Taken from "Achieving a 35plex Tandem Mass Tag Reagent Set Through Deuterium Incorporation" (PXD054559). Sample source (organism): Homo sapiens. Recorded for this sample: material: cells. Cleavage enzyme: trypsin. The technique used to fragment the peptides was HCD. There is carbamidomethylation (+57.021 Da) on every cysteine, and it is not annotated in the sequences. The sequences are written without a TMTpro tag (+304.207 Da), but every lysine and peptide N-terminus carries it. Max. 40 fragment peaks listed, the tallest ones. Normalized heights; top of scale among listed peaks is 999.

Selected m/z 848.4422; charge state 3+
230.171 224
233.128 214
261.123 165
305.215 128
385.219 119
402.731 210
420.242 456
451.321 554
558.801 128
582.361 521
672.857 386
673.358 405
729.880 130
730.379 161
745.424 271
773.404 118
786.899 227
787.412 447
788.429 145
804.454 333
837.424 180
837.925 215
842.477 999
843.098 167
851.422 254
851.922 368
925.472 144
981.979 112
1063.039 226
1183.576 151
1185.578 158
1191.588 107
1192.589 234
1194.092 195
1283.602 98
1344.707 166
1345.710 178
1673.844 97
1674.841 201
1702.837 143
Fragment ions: 451.321 (y1 +K), 582.361 (y2 +M), 745.424 (y3 +Y), 842.477 (y4 +P), 420.242 (b1 +D), 804.454 (b4 +LRD), 402.731 (b4 2+), 558.801 (b7 2+ +PSQ), 1344.707 (b9 +ID), 672.857 (b9 2+), 729.880 (b10 2+ +N), 786.899 (b11 2+ +N), 851.422 (b12 2+ +E), 233.128 (internal PY-CO), 261.123 (internal PY), 385.219 (internal LRD), 305.215 (whole tag), 673.358 (b9 2+ isotope), 730.379 (b10 2+ isotope), 851.922 (b12 2+ isotope), 1345.710 (b9 isotope)
Peptide call: DLRDPSQIDNNEPYMK 99%
Monoisotopic mass: 2542.2983 Da | Share of listed intensity explained: 65% | Bonds covered: 10 of 15 | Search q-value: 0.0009 | From protein: Eukaryotic translation initiation factor 3 subunit I (EIF3I, Q13347) | Cleavage: one end was not made by the enzyme